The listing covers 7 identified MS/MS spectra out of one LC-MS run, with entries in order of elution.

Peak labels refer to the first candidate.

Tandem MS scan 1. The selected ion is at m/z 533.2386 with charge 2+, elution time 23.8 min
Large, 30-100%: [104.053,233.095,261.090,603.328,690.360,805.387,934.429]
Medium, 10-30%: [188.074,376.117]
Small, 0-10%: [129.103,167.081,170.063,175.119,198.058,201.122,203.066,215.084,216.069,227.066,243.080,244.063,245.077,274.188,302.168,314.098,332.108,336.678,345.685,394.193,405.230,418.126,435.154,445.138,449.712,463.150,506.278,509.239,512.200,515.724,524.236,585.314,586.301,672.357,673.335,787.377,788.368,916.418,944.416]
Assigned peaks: y1 +R at 175.119, y2 +V at 274.188, y3 +M at 405.230, y4 +T at 506.278, y5 +P at 603.328, y5^2+ at 302.168, y6 +S at 690.360, y6^2+ at 345.685, y7 +D at 805.387, y8 +E at 934.429, b2 +ME at 261.090, b3 +D at 376.117, b4 +S at 463.150, y5-H2O at 585.314, y5-NH3 at 586.301, y6-H2O at 672.357, y6-NH3 at 673.335, y6-H2O^2+ at 336.678, y7-H2O at 787.377, y7-NH3 at 788.368, y7-H2O^2+ at 394.193, y8-H2O at 916.418, b2-H2O at 243.080, b4-H2O at 445.138, a2 at 233.095, a4 at 435.154, prec-H2O^2+ at 524.236, int DS at 203.066, int ED-H2O at 227.066, int ED at 245.077, int EDS-H2O at 314.098, int EDS at 332.108, imm(M) at 104.053
Top hit: MEDSPTMVR (prob. 99%)
Modified residues: none; Bonds covered: 8 of 8

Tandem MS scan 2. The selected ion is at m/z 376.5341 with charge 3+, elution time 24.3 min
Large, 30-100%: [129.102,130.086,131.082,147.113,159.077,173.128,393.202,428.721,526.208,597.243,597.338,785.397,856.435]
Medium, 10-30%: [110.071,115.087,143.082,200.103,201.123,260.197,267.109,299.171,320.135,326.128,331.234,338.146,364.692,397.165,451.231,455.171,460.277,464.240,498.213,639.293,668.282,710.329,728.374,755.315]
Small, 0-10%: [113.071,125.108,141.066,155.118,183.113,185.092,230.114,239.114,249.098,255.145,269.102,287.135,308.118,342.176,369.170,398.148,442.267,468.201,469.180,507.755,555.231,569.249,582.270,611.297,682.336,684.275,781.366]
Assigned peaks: y1 +K at 147.113, y2 +L at 260.197, y3 +A at 331.234, y4 +E at 460.277, y5 +H at 597.338, y5^2+ at 299.171, y6 +M at 728.374, y6^2+ at 364.692, y7 +G at 785.397, y7^2+ at 393.202, y8 +A at 856.435, y8^2+ at 428.721, y9^2+ +A at 464.240, y10^2+ +S at 507.755, b2 +LS at 201.123, y1-H2O at 129.102, y1-NH3 at 130.086, y4-H2O at 442.267, b2-H2O at 183.113, a2 at 173.128, int AA-CO at 115.087, int SA-CO at 131.082, int SA-H2O at 141.066, int AA at 143.082, int SA at 159.077, int AAG at 200.103, int SAA at 230.114, int HE-CO at 239.114, int HE-H2O at 249.098, int HE at 267.109, int SAAG at 287.135, int HEA-H2O at 320.135, int GMH at 326.128, int HEA at 338.146, int AGMH at 397.165, int MHE at 398.148, int HEAL at 451.231, int GMHE at 455.171, imm(H) at 110.071
Top hit: LSAAGMHEALK (prob. 99%)
Modified residues: none; Bonds covered: 10 of 10

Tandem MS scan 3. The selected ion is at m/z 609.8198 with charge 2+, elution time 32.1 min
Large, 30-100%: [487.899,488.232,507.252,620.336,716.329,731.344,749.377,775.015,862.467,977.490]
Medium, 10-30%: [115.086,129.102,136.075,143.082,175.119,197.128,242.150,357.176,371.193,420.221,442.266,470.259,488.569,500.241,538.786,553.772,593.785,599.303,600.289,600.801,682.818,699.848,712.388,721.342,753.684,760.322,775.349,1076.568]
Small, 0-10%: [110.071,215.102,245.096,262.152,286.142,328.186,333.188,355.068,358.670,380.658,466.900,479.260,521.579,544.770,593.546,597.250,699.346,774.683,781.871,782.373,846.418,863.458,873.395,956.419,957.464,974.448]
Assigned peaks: y1 +R at 175.119, y2 +S at 262.152, y3 +A at 333.188, y4 +S at 420.221, y5 +S at 507.252, y6 +I at 620.336, y7 +E at 749.377, y8 +L at 862.467, y9 +D at 977.490, y10 +V at 1076.568, y10^2+ at 538.786, b2 +AA at 143.082, b3 +V at 242.150, b4 +D at 357.176, b5 +L at 470.259, b6 +E at 599.303, b7 +I at 712.388, a2 at 115.086, a5 at 442.266, int VD at 215.102, int AVD at 286.142, int VDL at 328.186
Top hit: AAVDLEISSASR (prob. 99%)
Modified residues: none; Bonds covered: 10 of 11

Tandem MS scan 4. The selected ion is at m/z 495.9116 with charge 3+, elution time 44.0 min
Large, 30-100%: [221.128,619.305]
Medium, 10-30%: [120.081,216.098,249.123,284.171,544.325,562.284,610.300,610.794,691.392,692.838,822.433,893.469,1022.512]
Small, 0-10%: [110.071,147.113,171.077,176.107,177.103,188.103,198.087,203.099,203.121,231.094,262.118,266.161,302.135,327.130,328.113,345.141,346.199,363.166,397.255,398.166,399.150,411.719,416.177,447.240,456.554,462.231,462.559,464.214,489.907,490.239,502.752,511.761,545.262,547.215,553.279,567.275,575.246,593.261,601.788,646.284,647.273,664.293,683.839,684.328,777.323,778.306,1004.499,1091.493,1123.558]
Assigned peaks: y1 +K at 147.113, y2 +H at 284.171, y3 +I at 397.255, y4 +F at 544.325, y5 +F at 691.392, y5^2+ at 346.199, y6 +M at 822.433, y6^2+ at 411.719, y7 +A at 893.469, y7^2+ at 447.240, y8 +E at 1022.512, y8^2+ at 511.761, y9 +T at 1123.558, y9^2+ at 562.284, y10^2+ +N at 619.305, y11^2+ +F at 692.838, y11^3+ at 462.231, b2 +TF at 249.123, b3 +N at 363.166, b4 +T at 464.214, b5 +E at 593.261, b6 +A at 664.293, y2-H2O at 266.161, y8-H2O at 1004.499, y8-H2O^2+ at 502.752, y9-H2O^2+ at 553.279, y10-H2O^2+ at 610.300, y10-NH3^2+ at 610.794, y11-H2O^2+ at 683.839, y11-NH3^2+ at 684.328, b5-H2O at 575.246, b6-H2O at 646.284, b7-H2O at 777.323, b7-NH3 at 778.306, a2 at 221.128, prec-H2O^3+ at 489.907, prec-NH3^3+ at 490.239, int NT-CO at 188.103, int NT-H2O at 198.087, int NT at 216.098, int FN at 262.118, int TEA at 302.135, int NTE-H2O at 327.130, int NTE at 345.141, int NTEA at 416.177, imm(H) at 110.071, imm(F) at 120.081
Top hit: TFNTEAMFFIHK (prob. 99%)
Modified residues: none; Bonds covered: 11 of 11

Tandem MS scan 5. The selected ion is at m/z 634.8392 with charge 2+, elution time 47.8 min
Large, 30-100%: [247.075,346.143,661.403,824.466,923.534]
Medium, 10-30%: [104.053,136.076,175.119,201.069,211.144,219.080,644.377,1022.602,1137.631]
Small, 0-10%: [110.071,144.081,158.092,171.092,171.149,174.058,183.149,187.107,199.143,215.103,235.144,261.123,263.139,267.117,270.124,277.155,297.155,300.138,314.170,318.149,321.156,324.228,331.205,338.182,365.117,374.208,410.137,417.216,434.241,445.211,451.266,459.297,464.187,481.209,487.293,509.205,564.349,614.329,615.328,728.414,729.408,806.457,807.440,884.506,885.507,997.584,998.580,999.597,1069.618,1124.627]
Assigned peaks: y1 +R at 175.119, y2 +Y at 338.182, y3 +L at 451.266, y4 +L at 564.349, y5 +P at 661.403, y5^2+ at 331.205, y6 +Y at 824.466, y7 +V at 923.534, y8 +V at 1022.602, y9 +D at 1137.631, b2 +MD at 247.075, b3 +V at 346.143, b4 +V at 445.211, y1-NH3 at 158.092, y2-NH3 at 321.156, y3-NH3 at 434.241, y5-NH3 at 644.377, y6-NH3 at 807.440, a2 at 219.080, a3 at 318.149, a4 at 417.216, int VV-CO at 171.149, int PL-CO at 183.149, int DV-CO at 187.107, int VV at 199.143, int PL at 211.144, int DV at 215.103, int VY-CO at 235.144, int YP at 261.123, int VY at 263.139, int LY at 277.155, int DVV at 314.170, int PLL at 324.228, int YPL at 374.208, int YPLL at 487.293, imm(M) at 104.053, imm(Y) at 136.076
Top hit: MDVVYPLLYR (prob. 99%)
Modified residues: none; Bonds covered: 9 of 9

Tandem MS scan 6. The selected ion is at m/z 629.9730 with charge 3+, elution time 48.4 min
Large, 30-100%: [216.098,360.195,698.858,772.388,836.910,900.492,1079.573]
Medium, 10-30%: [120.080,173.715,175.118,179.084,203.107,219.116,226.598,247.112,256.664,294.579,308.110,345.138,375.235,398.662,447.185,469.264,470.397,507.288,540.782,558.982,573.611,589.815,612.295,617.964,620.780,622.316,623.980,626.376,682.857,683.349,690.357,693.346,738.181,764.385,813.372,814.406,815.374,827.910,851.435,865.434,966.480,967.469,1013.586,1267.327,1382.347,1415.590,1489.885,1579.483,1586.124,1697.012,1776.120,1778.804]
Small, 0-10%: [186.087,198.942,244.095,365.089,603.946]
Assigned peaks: y1 +R at 175.118, y4 +FYH at 622.316, y5 +A at 693.346, y6 +A at 764.385, y7 +T at 865.434, y8 +T at 966.480, y9 +L at 1079.573, y10^2+ +V at 589.815, y12^2+ +SM at 698.858, y13^2+ +F at 772.388, y14^2+ +E at 836.910, b2 +TN at 216.098, b3 +E at 345.138, y14-H2O^2+ at 827.910, prec-H2O^3+ at 623.980, imm(F) at 120.080
Top hit: TNEFSMVLTTAAFYHR (prob. 99%)
Modified residues: none; Bonds covered: 11 of 15

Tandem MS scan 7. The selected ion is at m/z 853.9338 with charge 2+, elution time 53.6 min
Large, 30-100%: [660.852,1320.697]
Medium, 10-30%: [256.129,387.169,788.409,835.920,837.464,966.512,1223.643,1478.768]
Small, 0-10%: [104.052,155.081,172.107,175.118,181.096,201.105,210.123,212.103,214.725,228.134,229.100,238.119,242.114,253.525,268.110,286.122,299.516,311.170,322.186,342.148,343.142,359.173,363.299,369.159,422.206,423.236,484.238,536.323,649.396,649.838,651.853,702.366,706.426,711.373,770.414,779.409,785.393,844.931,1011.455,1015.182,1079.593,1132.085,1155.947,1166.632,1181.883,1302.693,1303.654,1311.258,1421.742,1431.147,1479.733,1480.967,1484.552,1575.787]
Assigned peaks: y1 +R at 175.118, y2 +F at 322.186, y3 +T at 423.236, y4 +L at 536.323, y5 +L at 649.396, y6 +G at 706.426, y7 +M at 837.464, y8 +E at 966.512, y9 +L at 1079.593, y10 +S at 1166.632, y11 +G at 1223.643, y12 +P at 1320.697, y12^2+ at 660.852, y13 +T at 1421.742, y13^2+ at 711.373, y14 +G at 1478.768, y15^2+ +P at 788.409, b2 +MP at 229.100, b3 +G at 286.122, b4 +T at 387.169, y12-H2O at 1302.693, y12-NH3 at 1303.654, y12-H2O^2+ at 651.853, y13-H2O^2+ at 702.366, y15-H2O^2+ at 779.409, b3-H2O at 268.110, b4-H2O at 369.159, a2 at 201.105, a4 at 359.173, prec-H2O^2+ at 844.931, int PG at 155.081, int PGT-H2O at 238.119, int PGS at 242.114, int PGT at 256.129, int PGSLE at 484.238, imm(M) at 104.052
Top hit: MPGTPGSLEMGLLTFR (prob. 99%)
Modified residues: none; Bonds covered: 15 of 15

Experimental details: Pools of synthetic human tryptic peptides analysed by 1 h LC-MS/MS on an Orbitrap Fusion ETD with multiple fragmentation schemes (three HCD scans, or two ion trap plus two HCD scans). The sample: run type: standard. Fragmentation: HCD. Source: synthetic peptides.